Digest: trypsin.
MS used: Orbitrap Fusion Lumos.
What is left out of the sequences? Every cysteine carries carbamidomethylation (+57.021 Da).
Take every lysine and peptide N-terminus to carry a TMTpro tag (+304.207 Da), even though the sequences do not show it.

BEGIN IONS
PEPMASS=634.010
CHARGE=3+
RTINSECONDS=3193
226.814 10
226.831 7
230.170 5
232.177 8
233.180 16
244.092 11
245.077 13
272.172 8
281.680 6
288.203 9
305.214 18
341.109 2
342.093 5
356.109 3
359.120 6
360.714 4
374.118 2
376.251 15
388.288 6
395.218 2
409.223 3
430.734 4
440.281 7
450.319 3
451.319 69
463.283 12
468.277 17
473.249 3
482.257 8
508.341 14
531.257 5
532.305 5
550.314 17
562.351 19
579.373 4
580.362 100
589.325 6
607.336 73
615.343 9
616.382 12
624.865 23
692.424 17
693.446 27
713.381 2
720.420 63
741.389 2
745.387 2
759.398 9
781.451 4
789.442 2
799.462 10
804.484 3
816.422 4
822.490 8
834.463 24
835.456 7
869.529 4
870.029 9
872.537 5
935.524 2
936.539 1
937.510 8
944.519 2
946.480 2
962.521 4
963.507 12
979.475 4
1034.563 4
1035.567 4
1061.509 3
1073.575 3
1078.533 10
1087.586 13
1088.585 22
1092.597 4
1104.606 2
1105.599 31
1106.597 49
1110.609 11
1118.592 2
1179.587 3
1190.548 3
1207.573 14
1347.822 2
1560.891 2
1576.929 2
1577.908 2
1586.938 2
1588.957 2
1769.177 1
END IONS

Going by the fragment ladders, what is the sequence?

Neutral precursor mass: 1899.008 Da, from m/z 634.010 at charge 3+.

From a start of water plus a proton (19.018), the y ions read from the C-terminal end:
y1 451.319: +432.301 = K(+304.21)
y2 580.362: +129.043 = a mass that would fit E
y3 693.446: +113.084 = L/I
y4 822.490: +129.044 = E
y5 937.510: +115.020 = D
Subtracting the last y ion from MH+: 962.51 = residues not identified by this step

Start at 1.007 (a proton) and follow the b series from the N-terminus:
b1 376.251: +375.244 = A with the terminal +304.21
b2 463.283: +87.032 = S
b3 550.314: +87.031 = S
b4 607.336: +57.022 = G
b5 720.420: +113.084 = L/I
b6 834.463: +114.043 = N
b7 963.507: +129.044 = E
b8 1078.533: +115.026 = D
b9 1207.573: +129.040 = E
Delta mass, final b ion to full peptide (MH+ minus water): 674.43 = residues not identified by this step

Reading, N- to C-terminus: ASSGLNEDEL<129.043>K (unresolved stretches are given as masses). Mass does not tell L from I, so L stands for either.

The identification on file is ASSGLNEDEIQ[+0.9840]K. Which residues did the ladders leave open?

Q[+0.9840] accounts for the 129.043 gap (calc. 129.043).
Whole peptide: calculated 1899.008 Da, measured 1899.008.

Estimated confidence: confident
Fragment matches:
ion	m/z
y2	580.36
b4	607.34
y1	451.32
b5	720.42
y3	693.45
b6	834.46
y2-18	562.35
cleaved tag	305.21
b3	550.31
a5	692.42
b1	376.25
b9	1207.57
int. ED	245.08
b2	463.28
b7	963.51
int. NE	244.09
b8	1078.53
y5	937.51
y4	822.49
b4-18	589.33
int. NED	359.12
b3-18	532.31
y4-18	804.48
b8-17	1061.51
a9	1179.59
int. EDE-18	356.11
b9-17	1190.55
int. NED-18	341.11
int. EDE	374.12
b7-17	946.48